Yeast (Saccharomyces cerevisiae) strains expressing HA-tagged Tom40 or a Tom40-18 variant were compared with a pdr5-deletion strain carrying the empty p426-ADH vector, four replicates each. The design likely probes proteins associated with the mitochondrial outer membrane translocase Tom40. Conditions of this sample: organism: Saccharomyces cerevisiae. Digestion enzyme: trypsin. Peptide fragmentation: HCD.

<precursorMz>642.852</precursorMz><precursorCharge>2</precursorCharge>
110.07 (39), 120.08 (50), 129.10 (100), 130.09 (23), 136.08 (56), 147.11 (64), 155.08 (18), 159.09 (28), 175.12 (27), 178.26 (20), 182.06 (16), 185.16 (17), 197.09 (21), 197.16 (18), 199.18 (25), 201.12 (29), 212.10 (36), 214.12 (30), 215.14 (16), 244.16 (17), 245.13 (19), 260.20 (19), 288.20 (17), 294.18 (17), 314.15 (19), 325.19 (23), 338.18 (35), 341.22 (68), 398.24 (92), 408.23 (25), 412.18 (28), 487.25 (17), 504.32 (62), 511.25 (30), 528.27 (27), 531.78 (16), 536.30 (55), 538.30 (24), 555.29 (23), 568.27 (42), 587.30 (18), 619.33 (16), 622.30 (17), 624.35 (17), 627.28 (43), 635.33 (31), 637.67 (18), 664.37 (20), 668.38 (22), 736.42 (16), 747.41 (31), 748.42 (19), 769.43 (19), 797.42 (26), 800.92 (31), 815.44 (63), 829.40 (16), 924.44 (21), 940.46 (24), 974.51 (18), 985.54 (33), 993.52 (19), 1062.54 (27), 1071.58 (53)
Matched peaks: y1 = 147.11, y2 = 260.20, y4 = 504.32, y5 = 619.33, y6 = 747.41, y8 = 974.51, y9 = 1071.58, y9²⁺ = 536.30, b2 = 214.12, b5 = 538.30, y1-H2O = 129.10, y1-NH3 = 130.09, b2-NH3 = 197.09, int PNL = 325.19, int PNLQD = 568.27, imm(F) = 120.08
Candidate peptides:
1. VNPNLQDPFLK (99%)
Modifications: none
Elemental formula: C59H93N15O17
Monoisotopic mass: 1283.6874 Da
Share of listed intensity explained: 33%
Precursor neutral mass: 1283.689 Da
Order taken from the database: V1-N2, N4-L5, P8-F9